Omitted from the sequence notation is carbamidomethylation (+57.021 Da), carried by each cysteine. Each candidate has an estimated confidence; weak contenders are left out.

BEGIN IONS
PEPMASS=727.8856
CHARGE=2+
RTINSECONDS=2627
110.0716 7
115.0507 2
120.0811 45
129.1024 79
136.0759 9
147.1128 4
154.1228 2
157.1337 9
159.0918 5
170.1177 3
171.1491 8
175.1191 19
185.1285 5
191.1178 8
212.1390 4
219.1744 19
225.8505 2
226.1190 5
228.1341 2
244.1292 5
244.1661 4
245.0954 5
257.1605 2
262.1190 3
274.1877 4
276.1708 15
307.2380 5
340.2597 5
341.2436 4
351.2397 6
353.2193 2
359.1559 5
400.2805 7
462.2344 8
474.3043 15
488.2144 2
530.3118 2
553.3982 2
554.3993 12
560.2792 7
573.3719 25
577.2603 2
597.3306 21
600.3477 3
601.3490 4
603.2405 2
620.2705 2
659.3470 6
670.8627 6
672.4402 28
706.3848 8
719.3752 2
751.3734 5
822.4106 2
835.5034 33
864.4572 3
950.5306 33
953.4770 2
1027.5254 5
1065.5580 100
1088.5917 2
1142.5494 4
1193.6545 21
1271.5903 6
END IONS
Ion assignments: 175.1191: y1; 274.1877: y2; 474.3043: y4; 573.3719: y5; 672.4402: y6; 835.5034: y7; 950.5306: y8; 1065.5580: y9; 1193.6545: y10; 597.3306: y10++; 670.8627: y11++; 115.0507: b1; 262.1190: b2; 620.2705: b5; 257.1605: y2-NH3; 488.2144: b4-NH3; 603.2405: b5-NH3; 719.3752: prec-NH3++; 244.1292: int KD; 276.1708: int FK; 359.1559: int KDD; 120.0811: immonium F; 136.0759: immonium Y
Peptide call: [+43.0058]-AFKDDYVVSLVR
Chance of being right: 0.90
Modified residues: carbamylation on the N-terminus | Monoisotopic mass: 1453.7565 Da | Intensity explained: 58% | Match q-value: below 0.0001 | Organism: Mus musculus | Residues whose order the peaks leave open: S9-L10

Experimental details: The material is from Mus musculus. Experimental condition: strain: NIH3T3; material: cell lysate; extract: biotinylated 20(S)-hydroxycholesterol probe pulldown. enzyme=trypsin. These are HCD spectra.